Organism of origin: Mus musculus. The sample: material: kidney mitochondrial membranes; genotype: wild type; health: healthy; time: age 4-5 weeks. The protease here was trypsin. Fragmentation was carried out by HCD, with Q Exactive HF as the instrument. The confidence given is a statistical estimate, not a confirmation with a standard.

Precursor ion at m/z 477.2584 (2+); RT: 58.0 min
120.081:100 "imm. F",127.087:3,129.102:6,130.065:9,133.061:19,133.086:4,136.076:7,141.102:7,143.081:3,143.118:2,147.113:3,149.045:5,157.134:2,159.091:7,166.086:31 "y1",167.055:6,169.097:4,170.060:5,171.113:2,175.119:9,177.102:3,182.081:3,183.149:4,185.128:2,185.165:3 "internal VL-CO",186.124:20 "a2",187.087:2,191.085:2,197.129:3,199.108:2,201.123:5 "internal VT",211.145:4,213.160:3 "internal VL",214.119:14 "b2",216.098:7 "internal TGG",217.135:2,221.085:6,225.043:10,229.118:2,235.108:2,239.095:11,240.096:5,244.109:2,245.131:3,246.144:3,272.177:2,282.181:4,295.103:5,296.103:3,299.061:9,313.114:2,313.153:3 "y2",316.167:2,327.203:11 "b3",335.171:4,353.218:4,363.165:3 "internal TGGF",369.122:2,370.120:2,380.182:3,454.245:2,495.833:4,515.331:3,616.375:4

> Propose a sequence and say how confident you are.
NVLVTGGFF [90%]